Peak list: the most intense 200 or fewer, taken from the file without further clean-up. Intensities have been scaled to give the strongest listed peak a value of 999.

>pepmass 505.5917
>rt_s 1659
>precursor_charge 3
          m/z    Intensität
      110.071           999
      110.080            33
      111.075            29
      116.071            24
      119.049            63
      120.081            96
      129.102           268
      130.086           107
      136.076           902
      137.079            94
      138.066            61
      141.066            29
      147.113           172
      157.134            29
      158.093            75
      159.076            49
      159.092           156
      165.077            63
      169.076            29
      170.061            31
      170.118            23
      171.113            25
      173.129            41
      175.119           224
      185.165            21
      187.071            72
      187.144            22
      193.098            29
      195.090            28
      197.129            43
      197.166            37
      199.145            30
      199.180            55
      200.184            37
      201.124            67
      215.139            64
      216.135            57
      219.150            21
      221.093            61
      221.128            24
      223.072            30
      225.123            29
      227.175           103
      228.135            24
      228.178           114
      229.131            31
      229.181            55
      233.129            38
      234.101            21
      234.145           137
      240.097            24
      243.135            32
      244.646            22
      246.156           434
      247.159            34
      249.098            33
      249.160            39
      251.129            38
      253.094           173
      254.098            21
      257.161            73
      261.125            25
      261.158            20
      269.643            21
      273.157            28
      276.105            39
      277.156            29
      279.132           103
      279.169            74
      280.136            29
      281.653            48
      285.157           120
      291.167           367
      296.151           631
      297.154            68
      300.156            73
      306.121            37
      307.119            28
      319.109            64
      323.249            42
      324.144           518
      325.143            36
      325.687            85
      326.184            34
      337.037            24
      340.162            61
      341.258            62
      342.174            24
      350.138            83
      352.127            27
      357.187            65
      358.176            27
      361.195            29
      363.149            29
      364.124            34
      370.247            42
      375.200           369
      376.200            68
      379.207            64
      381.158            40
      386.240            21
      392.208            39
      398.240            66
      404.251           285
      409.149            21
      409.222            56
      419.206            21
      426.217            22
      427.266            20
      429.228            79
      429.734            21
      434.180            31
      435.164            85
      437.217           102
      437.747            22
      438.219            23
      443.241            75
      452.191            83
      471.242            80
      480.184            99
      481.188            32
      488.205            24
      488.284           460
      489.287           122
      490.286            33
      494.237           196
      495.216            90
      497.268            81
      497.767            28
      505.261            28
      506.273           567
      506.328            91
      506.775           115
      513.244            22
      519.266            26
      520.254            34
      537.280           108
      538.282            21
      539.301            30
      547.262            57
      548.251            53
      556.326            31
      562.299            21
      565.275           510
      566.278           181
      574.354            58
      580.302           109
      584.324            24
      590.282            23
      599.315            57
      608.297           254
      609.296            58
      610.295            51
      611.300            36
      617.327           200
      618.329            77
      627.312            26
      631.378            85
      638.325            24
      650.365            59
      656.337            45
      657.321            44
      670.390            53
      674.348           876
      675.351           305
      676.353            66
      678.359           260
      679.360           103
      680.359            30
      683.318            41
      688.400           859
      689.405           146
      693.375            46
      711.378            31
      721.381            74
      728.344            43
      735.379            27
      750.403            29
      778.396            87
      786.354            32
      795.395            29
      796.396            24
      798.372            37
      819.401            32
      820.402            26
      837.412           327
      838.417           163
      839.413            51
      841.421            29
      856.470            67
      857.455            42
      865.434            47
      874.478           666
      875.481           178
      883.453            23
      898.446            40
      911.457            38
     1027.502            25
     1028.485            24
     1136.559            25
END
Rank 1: IQHDAIYGEIEAR
Probability: 0.99
Close rivals: none in contention
Monoisotopic mass: 1513.7525 Da
Mass error: +0.5 ppm
Bonds covered: 10 of 12
Source protein: Karst, isoform E (kst, A8JNJ6)
Taxon: Drosophila melanogaster
Residues whose order the peaks leave open: I1-H3
Annotation: imm. H 110.071, imm. Y 136.076, y6 674.348, b5 565.275, y4 488.284, y2 246.156, y3 375.200, y7 837.412, y6 M+1 675.351, b6 678.359, y1 175.119, y5 617.327, b4 494.237, b5 M+1 566.278, HD internal 253.094, y7 M+1 838.417, y4 M+1 489.287, a5 537.280, b6 M+1 679.360, HDAI internal 437.217, imm. Y M+1 137.079, QHDA internal 452.191, YGE internal 350.138, y5 M+1 618.329, y1-NH3 158.093, DAI internal 300.156, DA internal 187.071, y3 M+1 376.200, y6 M+2 676.353, y3-H2O 357.187, b3 379.207, EI-CO internal 215.139, YG internal 221.093, a6 650.365, b5-H2O 547.262, y5-H2O 599.315, b5-NH3 548.251, y7 M+2 839.413, DA-CO internal 159.076, y6-H2O 656.337, y6-NH3 657.321, b8 898.446, IY-CO internal 249.160, y2 M+1 247.159, y4 M+2 490.286, EI internal 243.135, y7-H2O 819.401, y2-NH3 229.131, b6 M+2 680.359, YG-CO internal 193.098, IY internal 277.156, b7 841.421, imm. H M+1 111.075, b2-NH3 225.123, y3-NH3 358.176, y7-H2O M+1 820.402, y10 1136.559, HDAI internal M+1 438.219, y4²⁺ 244.646, HD internal M+1 254.098, a5 M+1 538.282, y7²⁺ 419.206
Further peaks fit a co-eluting peptide: HWGGGILGSK, 2+, precursor 506.27. Ions: y1 147.113, y2 234.145, y3 291.167, b2 324.144, y4 404.251, y6 574.354, b6 608.297, y7 631.378, y8 688.400, b7 721.381, b8 778.396, b9 865.434, y9 874.478

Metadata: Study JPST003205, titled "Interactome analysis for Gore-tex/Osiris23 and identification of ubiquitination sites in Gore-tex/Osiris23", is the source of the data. Organism: Drosophila melanogaster. Experimental condition: strain: Schneider 2 (S2) cells; material: cultured cells; medium: Sf-900II serum-free medium. The digest was prepared with trypsin.